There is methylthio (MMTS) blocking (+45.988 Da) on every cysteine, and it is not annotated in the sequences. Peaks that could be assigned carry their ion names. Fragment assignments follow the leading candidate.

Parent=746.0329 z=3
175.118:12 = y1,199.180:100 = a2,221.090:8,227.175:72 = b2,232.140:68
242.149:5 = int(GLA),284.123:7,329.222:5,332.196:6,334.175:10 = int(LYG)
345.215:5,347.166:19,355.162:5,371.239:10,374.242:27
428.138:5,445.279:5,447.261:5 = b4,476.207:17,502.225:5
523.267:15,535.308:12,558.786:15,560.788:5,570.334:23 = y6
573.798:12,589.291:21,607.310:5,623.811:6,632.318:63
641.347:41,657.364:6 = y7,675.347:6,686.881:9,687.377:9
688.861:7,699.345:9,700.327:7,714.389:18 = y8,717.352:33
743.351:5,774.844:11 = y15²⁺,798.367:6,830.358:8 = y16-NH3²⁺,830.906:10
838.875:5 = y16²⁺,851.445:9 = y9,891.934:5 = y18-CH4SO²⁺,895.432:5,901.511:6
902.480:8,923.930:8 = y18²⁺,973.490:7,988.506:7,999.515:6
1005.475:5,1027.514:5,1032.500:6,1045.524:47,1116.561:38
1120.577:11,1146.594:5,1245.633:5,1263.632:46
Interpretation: ILYGLQSANYDM(+15.99)HGSPGGLAR (almost certain)
Modifications: oxidation on M12
Molecular formula: C97H150N28O31S
Share of listed intensity explained: 30%
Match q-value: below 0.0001
Protein: Inositol phosphorylceramide synthase catalytic subunit AUR1 (AUR1, P36107)
Location: 207-227
Protein's organism: Saccharomyces cerevisiae
Observed mass: 2235.077 Da
Stretches of unproven order: S7-M12, P16-A20

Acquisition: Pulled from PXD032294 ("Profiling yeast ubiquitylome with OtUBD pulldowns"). Sample: Saccharomyces cerevisiae. Sample details: material: whole cell lysate, affinity pulldown eluate; medium: YPD; time: mid-exponential phase. The digest was prepared with trypsin. Note that the instrument was Q Exactive.